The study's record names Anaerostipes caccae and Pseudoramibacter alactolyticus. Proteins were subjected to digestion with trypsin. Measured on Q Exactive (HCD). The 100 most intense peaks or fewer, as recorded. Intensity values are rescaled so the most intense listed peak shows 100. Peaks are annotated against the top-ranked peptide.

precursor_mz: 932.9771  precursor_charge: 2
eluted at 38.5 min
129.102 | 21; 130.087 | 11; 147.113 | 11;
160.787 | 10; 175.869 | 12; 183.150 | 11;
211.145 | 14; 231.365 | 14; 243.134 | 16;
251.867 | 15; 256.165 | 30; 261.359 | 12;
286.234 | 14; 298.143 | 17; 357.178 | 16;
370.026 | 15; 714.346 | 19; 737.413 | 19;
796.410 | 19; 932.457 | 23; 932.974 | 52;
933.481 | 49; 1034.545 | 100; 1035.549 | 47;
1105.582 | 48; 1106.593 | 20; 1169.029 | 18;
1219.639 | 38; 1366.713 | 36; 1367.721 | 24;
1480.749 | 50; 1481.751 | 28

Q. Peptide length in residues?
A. Its length is 17 residues.

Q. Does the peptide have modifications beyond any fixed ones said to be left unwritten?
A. No, none.

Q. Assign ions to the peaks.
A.
147.113  y1
737.413  y6
1034.545  y9
1105.582  y10
1219.639  y11
1366.713  y12
1480.749  y13
256.165  b3
129.102  y1-H2O
130.087  y1-NH3
932.974  prec(2+)
243.134  LE internal
357.178  LEN internal
933.481  prec(2+) 13C
1035.549  y9 13C
1106.593  y10 13C
1367.721  y12 13C
1481.751  y13 13C

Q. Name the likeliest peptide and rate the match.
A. AALENFNAPAELADKYK
Conf.: 0.99
Alternative assignments: none close

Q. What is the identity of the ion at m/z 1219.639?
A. Assignment for m/z 1219.639: y11, i.e. the last 11 residues (NAPAELADKYK), charge 1+.

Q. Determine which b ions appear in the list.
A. b3.